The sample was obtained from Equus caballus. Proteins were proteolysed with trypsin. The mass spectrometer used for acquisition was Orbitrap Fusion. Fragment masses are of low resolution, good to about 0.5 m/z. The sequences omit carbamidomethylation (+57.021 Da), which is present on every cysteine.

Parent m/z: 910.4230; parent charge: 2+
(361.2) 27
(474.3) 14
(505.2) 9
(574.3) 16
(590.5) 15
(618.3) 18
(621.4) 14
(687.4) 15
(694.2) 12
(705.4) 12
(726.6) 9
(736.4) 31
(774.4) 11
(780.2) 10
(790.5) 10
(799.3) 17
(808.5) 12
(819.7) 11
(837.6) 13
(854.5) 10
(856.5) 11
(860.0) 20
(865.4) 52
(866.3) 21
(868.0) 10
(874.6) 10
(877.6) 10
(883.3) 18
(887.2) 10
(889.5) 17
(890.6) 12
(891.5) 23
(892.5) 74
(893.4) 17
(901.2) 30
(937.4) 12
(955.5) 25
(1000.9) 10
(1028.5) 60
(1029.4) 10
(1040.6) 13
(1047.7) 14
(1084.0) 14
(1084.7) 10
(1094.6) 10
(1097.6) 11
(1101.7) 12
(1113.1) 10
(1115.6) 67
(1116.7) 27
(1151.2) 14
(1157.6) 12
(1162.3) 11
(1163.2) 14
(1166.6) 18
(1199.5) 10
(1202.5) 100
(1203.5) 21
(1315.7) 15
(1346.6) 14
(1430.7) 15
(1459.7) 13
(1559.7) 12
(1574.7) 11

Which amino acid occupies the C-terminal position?
That is arginine (R).

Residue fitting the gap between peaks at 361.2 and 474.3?
Gap 113.1: leucine or isoleucine (L/I), residue mass 113.1.

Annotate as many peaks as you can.
361.2,y3 +DAR
474.3,y4 +L
621.4,y5 +F
736.4,y6 +D
865.4,y7 +E
1028.5,y8 +Y
1115.6,y9 +S
1202.5,y10 +S
1315.7,y11 +L
1430.7,y12 +D
1559.7,y13 +E
505.2,b4
618.3,b5 +L
705.4,b6 +S
955.5,b8 +SY
1199.5,b10 +ED
1346.6,b11 +F
1459.7,b12 +L
1574.7,b13 +D
687.4,b6-H2O
774.4,b7-H2O
937.4,b8-H2O
866.3,y7 isotope
1029.4,y8 isotope
1116.7,y9 isotope
1203.5,y10 isotope

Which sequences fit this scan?
  IFEDLSSYEDFLDAR - 0.99

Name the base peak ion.
The ion at m/z 1202.5 is y10, corresponding to the last 10 residues (SSYEDFLDAR), charge 1+.

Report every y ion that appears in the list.
y3, y4, y5, y6, y7, y8, y9, y10, y11, y12 and y13.